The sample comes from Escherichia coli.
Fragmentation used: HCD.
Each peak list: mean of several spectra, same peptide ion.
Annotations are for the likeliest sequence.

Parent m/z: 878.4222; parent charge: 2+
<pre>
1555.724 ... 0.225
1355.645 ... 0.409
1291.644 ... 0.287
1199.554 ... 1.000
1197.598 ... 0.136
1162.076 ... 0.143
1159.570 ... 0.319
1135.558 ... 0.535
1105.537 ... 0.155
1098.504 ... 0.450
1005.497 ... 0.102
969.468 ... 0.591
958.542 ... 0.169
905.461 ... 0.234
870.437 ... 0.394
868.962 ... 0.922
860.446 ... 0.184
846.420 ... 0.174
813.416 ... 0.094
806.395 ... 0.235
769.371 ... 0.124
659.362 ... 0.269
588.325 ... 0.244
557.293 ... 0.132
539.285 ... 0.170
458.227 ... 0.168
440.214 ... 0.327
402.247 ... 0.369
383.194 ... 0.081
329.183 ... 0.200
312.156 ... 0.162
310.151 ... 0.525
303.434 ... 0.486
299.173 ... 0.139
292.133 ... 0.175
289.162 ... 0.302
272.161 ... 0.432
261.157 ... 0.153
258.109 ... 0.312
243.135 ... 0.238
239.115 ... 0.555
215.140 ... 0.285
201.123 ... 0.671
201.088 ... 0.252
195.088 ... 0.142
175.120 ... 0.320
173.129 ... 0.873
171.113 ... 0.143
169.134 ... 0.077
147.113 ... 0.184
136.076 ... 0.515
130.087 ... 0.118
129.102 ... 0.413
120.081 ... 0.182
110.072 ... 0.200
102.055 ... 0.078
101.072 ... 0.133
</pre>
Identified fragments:
m/z 175.120: y1
m/z 289.162: y2
m/z 402.247: y3
m/z 588.325: y4
m/z 659.362: y5
m/z 806.395: y6
m/z 969.468: y7
m/z 1098.504: y8
m/z 1199.554: y9
m/z 1355.645: y11
m/z 1555.724: y13
m/z 201.123: b2
m/z 272.161: b3
m/z 458.227: b5
m/z 557.293: b6
m/z 905.461: y7-64
m/z 1135.558: y9-64
m/z 1291.644: y11-64
m/z 383.194: b4-18
m/z 440.214: b5-18
m/z 539.285: b6-18
m/z 769.371: b8-18
m/z 173.129: a2
m/z 846.420: prec-64(2+)
m/z 171.113: VA internal
m/z 201.088: AE internal
m/z 258.109: AEG internal
m/z 102.055: imm E
m/z 136.076: imm Y
Plausible peptides:
  TVAEGVTEYM(+15.99)AWLNR	0.99
PTMs: oxidation on M10
Formula: C77H118N20O25S
Monoisotopic mass: 1754.8298 Da
Share of listed intensity explained: 59%
Bonds covered: 13 of 14
Protein: ADP-L-glycero-D-manno-heptose-6-epimerase (hldD, P67910)
Location: 294-308
Taxon: Escherichia coli